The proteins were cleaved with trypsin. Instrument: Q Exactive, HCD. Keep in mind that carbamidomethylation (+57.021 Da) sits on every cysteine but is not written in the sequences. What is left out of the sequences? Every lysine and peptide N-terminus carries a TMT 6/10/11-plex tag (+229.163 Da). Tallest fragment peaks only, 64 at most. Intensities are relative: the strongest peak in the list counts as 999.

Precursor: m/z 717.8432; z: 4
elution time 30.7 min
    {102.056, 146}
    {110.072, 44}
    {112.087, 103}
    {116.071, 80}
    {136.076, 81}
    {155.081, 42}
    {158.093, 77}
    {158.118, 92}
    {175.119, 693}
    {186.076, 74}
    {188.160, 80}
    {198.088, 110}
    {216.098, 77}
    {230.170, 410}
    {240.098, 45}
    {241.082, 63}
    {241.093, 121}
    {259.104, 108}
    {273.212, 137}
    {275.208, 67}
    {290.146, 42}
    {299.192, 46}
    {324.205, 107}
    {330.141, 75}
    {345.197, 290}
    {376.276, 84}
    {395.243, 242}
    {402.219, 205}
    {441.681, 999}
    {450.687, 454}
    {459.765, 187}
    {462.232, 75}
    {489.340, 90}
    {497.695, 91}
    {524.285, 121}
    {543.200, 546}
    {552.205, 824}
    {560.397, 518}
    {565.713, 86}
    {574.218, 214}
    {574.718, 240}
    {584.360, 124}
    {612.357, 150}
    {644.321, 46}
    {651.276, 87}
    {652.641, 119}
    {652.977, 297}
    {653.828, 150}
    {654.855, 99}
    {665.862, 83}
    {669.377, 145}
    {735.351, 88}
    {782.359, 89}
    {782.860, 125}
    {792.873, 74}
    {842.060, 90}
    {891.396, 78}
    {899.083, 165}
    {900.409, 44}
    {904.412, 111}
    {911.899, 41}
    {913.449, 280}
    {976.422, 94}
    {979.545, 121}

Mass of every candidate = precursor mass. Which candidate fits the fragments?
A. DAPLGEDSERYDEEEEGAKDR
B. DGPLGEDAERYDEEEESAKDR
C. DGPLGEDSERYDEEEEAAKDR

C.

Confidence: almost certain, 99%
Matched peaks: y1 at 175.119; cleaved tag at 230.170; b1 at 345.197; b7 at 913.449; y5^2+ at 395.243; b2 at 402.219; y6^2+ at 459.765; b4 at 612.357; E immonium at 102.056; b5 at 669.377; b12^2+ M+1 at 782.860; a4 at 584.360; y7^2+ at 524.285; y14^3+ at 652.641; y3^2+ at 324.205; R-NH3 immonium at 112.087; y20^3+ at 842.060; b12^2+ at 782.359; Y immonium at 136.076; y1-NH3 at 158.093; y9-H2O^2+ at 644.321; y2 at 290.146